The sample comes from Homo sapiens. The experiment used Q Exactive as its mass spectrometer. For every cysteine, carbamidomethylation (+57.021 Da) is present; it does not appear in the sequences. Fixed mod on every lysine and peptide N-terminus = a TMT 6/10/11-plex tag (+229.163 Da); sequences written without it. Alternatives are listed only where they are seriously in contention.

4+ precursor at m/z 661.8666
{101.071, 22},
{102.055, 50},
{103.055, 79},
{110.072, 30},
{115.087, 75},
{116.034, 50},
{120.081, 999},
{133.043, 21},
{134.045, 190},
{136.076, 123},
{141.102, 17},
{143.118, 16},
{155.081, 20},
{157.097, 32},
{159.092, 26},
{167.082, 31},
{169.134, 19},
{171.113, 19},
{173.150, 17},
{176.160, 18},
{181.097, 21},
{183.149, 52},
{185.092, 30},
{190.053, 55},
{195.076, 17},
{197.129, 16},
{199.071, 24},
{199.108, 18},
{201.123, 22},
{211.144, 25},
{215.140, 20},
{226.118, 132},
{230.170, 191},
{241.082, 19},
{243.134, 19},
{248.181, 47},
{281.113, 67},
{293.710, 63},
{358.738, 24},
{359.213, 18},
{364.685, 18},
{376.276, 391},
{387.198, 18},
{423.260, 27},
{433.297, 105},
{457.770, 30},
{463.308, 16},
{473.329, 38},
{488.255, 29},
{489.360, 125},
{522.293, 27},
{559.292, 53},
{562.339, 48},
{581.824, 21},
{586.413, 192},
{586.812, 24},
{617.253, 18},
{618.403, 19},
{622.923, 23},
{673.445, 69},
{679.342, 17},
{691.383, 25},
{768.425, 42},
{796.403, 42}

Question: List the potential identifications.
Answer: EEAPAS[+79.9663]PLRPLYPQISPLK
Confidence: 99%

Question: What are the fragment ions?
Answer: 101.071 = immonium Q, 102.055 = immonium E, 136.076 = immonium Y, 230.170 = whole tag, 293.710 = y3 2+, 359.213 = b1, 376.276 = y1, 488.255 = b2, 489.360 = y2, 522.293 = y16 4+, 559.292 = b3, 581.824 = b9-H3PO4 2+, 586.413 = y3, 673.445 = y4, 679.342 = b10 2+, 768.425 = b12-H3PO4 2+, 796.403 = b6-H3PO4